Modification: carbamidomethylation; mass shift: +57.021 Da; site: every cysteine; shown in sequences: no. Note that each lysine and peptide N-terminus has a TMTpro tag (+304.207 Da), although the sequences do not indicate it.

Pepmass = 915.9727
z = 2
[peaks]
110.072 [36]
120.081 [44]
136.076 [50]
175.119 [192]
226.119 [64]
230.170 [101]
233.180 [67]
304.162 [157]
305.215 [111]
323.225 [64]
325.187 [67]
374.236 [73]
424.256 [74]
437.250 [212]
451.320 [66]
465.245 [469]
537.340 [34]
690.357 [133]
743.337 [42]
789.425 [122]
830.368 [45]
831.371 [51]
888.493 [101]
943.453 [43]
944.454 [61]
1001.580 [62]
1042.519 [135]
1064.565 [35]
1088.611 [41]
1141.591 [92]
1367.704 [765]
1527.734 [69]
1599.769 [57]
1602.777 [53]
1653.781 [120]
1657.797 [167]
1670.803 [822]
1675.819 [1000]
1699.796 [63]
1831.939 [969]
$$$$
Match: CPQVVISFYEER
Estimated probability: 99%
Also possible: none
PTMs: only the fixed ones
Chemical formula: C76[13C]7H128N18[15N]2O24S
Error: +0.1 ppm
Backbone bonds with an ion: 8 of 11
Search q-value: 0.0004
Taxon: Python bivittatus
Assignments: 120.081 (imm F); 136.076 (imm Y); 175.119 (y1); 304.162 (y2); 305.215 (intact tag); 325.187 (int PQV); 424.256 (int PQVV); 437.250 (a1); 465.245 (b1); 537.340 (int PQVVI); 690.357 (b3); 743.337 (y5); 789.425 (b4); 830.368 (y6); 888.493 (b5); 943.453 (y7); 1001.580 (b6); 1042.519 (y8); 1088.611 (b7); 1141.591 (y9)

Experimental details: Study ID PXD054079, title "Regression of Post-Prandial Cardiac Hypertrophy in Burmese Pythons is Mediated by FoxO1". The biological source of the sample is Python bivittatus. The sample: material: heart ventricle tissue; mixed: pooled feeding timepoints (TMT multiplex). Digestion enzyme: trypsin. Note that the instrument was Q Exactive HF-X. The peak lists were processed by MaxQuant, which moves fragments of known charge to their 1+ m/z.